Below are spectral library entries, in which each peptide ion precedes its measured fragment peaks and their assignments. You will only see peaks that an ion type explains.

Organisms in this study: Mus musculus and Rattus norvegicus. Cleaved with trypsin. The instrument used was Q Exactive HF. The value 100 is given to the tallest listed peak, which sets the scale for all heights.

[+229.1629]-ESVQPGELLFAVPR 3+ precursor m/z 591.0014
112.086 / 4 immonium R-NH3 | 120.080 / 26 immonium F | 155.080 / 23 PG internal |
158.091 / 8 y1-NH3 | 175.118 / 24 y1 | 187.070 / 4 GE internal |
191.117 / 8 FA-CO internal | 199.180 / 7 LL-CO internal | 215.138 / 3 EL-CO internal |
219.111 / 11 FA internal | 227.174 / 8 LL internal | 230.169 / 36 cleaved tag |
233.163 / 9 LF-CO internal | 243.132 / 3 EL internal | 255.143 / 32 y2-NH3 |
261.158 / 11 LF internal | 272.170 / 42 y2 | 284.122 / 46 PGE internal |
331.215 / 12 a1 | 332.195 / 8 LFA internal | 359.210 / 32 b1 |
371.238 / 13 y3 | 397.205 / 15 PGEL internal | 418.247 / 18 a2 |
428.231 / 10 b2-H2O | 442.275 / 29 y4 | 446.242 / 62 b2 |
517.315 / 21 a3 | 527.301 / 4 b3-H2O | 545.310 / 42 b3 |
589.342 / 68 y5 | 645.374 / 15 a4 | 673.367 / 100 b4 |
702.426 / 39 y6 | 815.509 / 19 y7 | 827.437 / 3 b6 |
939.455 / 2 b7-NH3 | 944.550 / 7 y8 | 956.483 / 26 b7 |
1001.568 / 3 y9 | 1069.565 / 10 b8 | 1098.629 / 17 y10 |
1182.648 / 3 b9
Chance of being right: 99%